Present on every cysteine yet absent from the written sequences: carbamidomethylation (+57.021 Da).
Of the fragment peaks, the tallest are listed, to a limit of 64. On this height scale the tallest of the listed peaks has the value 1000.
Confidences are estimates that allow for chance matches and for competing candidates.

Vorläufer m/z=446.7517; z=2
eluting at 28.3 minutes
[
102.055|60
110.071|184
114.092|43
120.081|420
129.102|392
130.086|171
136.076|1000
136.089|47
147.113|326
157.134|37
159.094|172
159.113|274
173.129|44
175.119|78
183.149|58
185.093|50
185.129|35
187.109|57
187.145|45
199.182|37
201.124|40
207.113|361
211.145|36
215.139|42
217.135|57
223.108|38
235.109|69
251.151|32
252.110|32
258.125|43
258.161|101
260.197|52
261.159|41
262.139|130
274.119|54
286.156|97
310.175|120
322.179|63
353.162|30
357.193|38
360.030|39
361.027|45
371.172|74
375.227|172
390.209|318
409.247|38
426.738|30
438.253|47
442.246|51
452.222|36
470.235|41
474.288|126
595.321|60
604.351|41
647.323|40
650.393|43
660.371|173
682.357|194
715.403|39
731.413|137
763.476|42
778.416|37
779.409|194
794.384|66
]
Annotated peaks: {"147.113": "y1", "310.175": "y2", "409.247": "y3", "595.321": "y4", "682.357": "y5", "779.409": "y6", "390.209": "y6++", "211.145": "b2", "129.102": "y1-H2O", "130.086": "y1-NH3", "183.149": "a2", "353.162": "int(PSW-H2O)", "371.172": "int(PSW)", "136.076": "Y immonium", "159.094": "W immonium"}
Suggested sequence: LPSWVYK
Estimated probability: 0.99
PTMs: none
Formula: C45H65N9O10
Monoisotopic mass: 891.4854 Da
Intensity explained: 45%
Bonds covered: 6 of 6
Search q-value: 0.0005
Precursor neutral mass: 891.489 Da
Order not fixed by the main ion series: none

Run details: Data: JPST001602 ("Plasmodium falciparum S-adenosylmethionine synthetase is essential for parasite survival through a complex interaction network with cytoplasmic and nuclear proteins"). Sample conditions: organism: Plasmodium falciparum; strain: NF54; extract: streptavidin pull-down of biotinylated proteins; method: nanoLC-MS/MS Orbitrap Exploris 480 DDA positive mode. The protease here was trypsin. Fragmentation was done with HCD.